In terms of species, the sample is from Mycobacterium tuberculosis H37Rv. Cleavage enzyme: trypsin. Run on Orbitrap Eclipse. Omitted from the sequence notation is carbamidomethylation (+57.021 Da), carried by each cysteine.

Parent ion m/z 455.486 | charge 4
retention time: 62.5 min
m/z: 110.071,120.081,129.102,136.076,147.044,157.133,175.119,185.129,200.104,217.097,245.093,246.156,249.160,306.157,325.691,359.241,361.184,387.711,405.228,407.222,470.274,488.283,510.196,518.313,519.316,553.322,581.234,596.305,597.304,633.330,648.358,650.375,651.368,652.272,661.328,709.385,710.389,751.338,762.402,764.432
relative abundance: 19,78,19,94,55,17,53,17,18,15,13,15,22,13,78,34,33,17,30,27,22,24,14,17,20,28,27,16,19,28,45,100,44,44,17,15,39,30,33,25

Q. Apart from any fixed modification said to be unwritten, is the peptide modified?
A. No, none to report.

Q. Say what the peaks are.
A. [(110.071, "Imm-H"), (136.076, "Imm-Y"), (157.133, "internal-LA-CO"), (175.119, "y1"), (185.129, "internal-LA"), (246.156, "y2"), (325.691, "y6 2+"), (359.241, "y3"), (405.228, "internal-PGHI"), (407.222, "y7 2+"), (510.196, "b4"), (553.322, "y5"), (581.234, "b5"), (650.375, "y6"), (652.272, "b6"), (751.338, "b7")]

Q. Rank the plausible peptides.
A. DEQHAAVLAAYPGHIAR
Conf.: confident, 99%